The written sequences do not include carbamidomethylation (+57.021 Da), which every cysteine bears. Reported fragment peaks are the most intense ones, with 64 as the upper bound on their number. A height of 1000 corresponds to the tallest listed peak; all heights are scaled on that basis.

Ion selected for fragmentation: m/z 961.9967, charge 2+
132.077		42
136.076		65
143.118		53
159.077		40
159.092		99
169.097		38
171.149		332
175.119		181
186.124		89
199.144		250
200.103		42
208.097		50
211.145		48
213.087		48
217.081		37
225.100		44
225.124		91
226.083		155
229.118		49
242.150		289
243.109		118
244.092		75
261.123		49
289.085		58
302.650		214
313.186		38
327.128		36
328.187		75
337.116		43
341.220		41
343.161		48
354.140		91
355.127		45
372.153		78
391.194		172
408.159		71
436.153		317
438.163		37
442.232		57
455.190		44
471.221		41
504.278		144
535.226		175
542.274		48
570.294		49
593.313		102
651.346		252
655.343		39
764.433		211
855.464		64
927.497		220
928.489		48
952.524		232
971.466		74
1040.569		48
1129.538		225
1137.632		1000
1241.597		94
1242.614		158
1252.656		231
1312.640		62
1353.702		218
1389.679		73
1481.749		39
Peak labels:
175.12 → y1
391.19 → y3
504.28 → y4
651.35 → y5
764.43 → y6
927.50 → y7
1040.57 → y8
1137.63 → y9
1252.66 → y10
1353.70 → y11
199.14 → b2
328.19 → b3
442.23 → b4
570.29 → b5
171.15 → a2
211.15 → int. PL
213.09 → int. DP
217.08 → int. TD
226.08 → int. EN-H2O
229.12 → int. VE
243.11 → int. NQ
244.09 → int. EN
343.16 → int. VEN
354.14 → int. ENQ-H2O
372.15 → int. ENQ
471.22 → int. VENQ
136.08 → Y immonium
Best match: VVENQTDPLYLFLSER
How sure: very strong
Mods: none | Elemental formula: C87H135N21O28 | Share of listed intensity explained: 57% | Backbone bonds with an ion: 13 of 15 | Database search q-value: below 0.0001 | Source protein: Spectrin beta chain (EmuJ_000849000, A0A068YF82) | Location: 1120-1135 | Organism: Echinococcus multilocularis | Order not shown by the fragments: S14-E15

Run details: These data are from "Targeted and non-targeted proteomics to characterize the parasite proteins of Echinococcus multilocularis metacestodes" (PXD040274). Sample organism: Echinococcus multilocularis. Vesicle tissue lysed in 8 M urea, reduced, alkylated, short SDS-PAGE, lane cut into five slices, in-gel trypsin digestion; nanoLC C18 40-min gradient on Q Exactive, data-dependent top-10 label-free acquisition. The digesting enzyme was trypsin. Method used for fragmentation: HCD.